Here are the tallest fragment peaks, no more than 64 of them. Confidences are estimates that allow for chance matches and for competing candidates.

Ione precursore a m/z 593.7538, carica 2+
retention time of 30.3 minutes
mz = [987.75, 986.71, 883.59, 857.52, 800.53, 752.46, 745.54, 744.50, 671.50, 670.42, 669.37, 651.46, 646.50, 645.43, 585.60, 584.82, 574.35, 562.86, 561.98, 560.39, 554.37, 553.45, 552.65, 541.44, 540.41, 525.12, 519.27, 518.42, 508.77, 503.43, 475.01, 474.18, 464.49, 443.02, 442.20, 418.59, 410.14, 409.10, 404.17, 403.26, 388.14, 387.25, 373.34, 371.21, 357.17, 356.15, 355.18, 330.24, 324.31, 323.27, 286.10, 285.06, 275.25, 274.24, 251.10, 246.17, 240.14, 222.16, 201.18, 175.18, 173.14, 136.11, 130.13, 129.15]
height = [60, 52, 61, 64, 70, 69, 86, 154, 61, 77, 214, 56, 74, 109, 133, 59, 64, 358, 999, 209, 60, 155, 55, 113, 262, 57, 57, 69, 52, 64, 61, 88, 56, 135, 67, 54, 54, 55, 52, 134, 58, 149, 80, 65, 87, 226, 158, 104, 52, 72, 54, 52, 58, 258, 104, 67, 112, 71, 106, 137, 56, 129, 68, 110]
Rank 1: (-17.03)-QQM(+15.99)MEHEVR [80%]; (-17.03)-QQMM(+15.99)EHEVR [20%]
The doubt is over which residue is modified.
Observed mass: 1185.493 Da
Peaks accounted for (first sequence):
| m/z | ion |
|---|---|
| 175.18 | y1 |
| 222.16 | b2-H2O |
| 240.14 | b2 |
| 274.24 | y2 |
| 387.25 | b3 |
| 403.26 | y3 |
| 404.17 | y3 iso1 |
| 474.18 | y7++ |
| 540.41 | y4 |
| 541.44 | y4 iso1 |
| 584.82 | precursor-H2O++ |
| 651.46 | y5-H2O |
| 669.37 | y5 |
| 670.42 | y5 iso1 |
| 800.53 | y6 |

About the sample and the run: Digestion enzyme: trypsin. Acquired on Orbitrap Fusion with HCD. Fragment masses are of low resolution, good to about 0.5 m/z.